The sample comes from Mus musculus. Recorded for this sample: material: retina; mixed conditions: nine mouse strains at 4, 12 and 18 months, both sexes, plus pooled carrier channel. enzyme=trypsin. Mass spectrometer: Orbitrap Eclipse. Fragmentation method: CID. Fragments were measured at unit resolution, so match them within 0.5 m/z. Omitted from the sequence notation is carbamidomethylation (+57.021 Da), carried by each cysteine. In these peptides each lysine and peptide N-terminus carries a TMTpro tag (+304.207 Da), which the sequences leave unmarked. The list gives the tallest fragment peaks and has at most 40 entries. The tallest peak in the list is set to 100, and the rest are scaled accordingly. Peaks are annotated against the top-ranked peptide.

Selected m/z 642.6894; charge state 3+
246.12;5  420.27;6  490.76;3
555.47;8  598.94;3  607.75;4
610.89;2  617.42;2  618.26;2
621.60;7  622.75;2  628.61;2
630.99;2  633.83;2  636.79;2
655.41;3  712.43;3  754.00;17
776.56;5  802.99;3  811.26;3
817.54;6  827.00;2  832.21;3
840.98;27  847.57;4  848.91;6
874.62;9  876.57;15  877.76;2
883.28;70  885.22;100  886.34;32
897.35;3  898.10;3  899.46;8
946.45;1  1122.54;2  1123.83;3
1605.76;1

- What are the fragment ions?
  y(2) = 246.12 | b(1) = 420.27 | b(3)++ = 490.76 | b(4)++ = 555.47 | b(5)++ = 598.94 | y(5) = 617.42 | b(6)++ = 655.41 | y(10)++ = 754.00 | b(8)++ = 776.56 | y(7) = 817.54 | b(9)-H2O++ = 832.21 | b(9)++ = 840.98 | b(10)++ = 876.57 | y(8) = 946.45

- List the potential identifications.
  DKQESLNQEAR
Certainty: very strong
Runners-up: nothing close